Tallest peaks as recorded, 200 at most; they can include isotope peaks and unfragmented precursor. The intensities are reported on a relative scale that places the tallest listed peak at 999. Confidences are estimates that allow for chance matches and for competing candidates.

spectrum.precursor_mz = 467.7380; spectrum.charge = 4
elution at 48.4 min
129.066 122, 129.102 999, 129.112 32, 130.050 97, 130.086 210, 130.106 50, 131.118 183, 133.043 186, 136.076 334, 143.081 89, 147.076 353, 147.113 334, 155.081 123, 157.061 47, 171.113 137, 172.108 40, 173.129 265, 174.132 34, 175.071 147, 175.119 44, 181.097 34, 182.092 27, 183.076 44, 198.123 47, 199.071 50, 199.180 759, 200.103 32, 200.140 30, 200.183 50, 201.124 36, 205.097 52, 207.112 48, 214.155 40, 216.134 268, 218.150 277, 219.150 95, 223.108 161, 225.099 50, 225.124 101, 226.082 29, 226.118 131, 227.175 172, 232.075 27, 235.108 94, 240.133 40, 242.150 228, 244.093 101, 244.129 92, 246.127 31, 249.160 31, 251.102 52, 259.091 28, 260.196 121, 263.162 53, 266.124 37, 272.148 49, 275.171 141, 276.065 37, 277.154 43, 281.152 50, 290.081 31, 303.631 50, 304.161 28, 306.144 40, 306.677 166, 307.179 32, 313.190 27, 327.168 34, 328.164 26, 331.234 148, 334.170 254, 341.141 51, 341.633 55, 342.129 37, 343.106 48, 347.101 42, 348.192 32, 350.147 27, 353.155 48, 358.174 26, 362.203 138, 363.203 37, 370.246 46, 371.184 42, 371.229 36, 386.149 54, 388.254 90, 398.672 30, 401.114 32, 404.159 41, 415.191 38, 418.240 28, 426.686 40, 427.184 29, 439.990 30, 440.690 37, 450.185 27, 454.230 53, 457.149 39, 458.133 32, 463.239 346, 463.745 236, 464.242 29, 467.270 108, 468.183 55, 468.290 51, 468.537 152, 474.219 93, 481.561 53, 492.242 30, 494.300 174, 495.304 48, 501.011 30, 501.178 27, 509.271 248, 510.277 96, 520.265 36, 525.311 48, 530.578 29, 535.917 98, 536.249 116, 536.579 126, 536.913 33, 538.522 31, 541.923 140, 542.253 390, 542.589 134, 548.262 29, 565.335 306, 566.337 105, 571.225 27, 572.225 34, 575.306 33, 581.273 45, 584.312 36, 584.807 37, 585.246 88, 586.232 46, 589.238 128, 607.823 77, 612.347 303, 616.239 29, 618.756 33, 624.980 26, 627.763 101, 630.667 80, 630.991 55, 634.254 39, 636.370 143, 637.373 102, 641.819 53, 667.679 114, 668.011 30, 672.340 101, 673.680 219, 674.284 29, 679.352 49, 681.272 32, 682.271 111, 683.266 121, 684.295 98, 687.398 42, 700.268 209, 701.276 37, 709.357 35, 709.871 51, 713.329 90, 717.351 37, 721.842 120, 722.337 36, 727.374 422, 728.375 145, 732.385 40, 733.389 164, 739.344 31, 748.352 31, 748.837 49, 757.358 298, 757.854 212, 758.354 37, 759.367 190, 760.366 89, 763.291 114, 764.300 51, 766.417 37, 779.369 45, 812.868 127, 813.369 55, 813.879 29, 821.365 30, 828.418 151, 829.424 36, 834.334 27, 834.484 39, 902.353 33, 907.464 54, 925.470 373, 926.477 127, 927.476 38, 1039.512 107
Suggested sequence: ILQAC(+57.02)DKNPTDSHQLK, probability 0.99
Formula: C78H130N24O27S
Theoretical neutral mass: 1866.9258 Da
Explained intensity: 38%
Bond coverage: 14 of 15
From protein: Coatomer subunit alpha (NEMVEDRAFT_v1g187173, A7S9A4)
Residues: 1144-1159
Species: Nematostella vectensis
Observed mass: 1866.923 Da
Order not shown by the fragments: none
Marked peaks: 147.113 = y1, 260.196 = y2, 388.254 = y3, 525.311 = y4, 263.162 = y4^2+, 612.347 = y5, 306.677 = y5^2+, 727.374 = y6, 828.418 = y7, 925.470 = y8, 463.239 = y8^2+, 1039.512 = y9, 520.265 = y9^2+, 584.312 = y10^2+, 641.819 = y11^2+, 721.842 = y12^2+, 481.561 = y12^3+, 757.358 = y13^2+, 227.175 = b2, 129.102 = y1-18, 130.086 = y1-17, 370.246 = y3-18, 371.229 = y3-17, 709.357 = y6-18, 907.464 = y8-18, 454.230 = y8-18^2+, 575.306 = y10-18^2+, 713.329 = y12-17^2+, 748.352 = y13-18^2+, 748.837 = y13-17^2+, 812.868 = y14-17^2+, 684.295 = b6-17, 199.180 = a2, 313.190 = internal LQA, 347.101 = internal AC(+57.02)D, 353.155 = internal SHQ, 358.174 = internal DKN, 404.159 = internal C(+57.02)DK, 468.183 = internal DSHQ, 133.043 = imm C(cam), 200.183 = a2 isotope, 307.179 = y5^2+ isotope, 463.745 = y8^2+ isotope, 464.242 = y8^2+ 2nd isotope, 728.375 = y6 isotope, 757.854 = y13^2+ isotope, 758.354 = y13^2+ 2nd isotope, 813.369 = y14-17^2+ isotope, 829.424 = y7 isotope, 926.477 = y8 isotope, 927.476 = y8 2nd isotope

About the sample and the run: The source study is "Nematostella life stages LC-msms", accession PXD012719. Taxonomy: Nematostella vectensis. The proteins underwent trypsin digestion. Peptides were fragmented with HCD and the spectra were recorded on Q Exactive.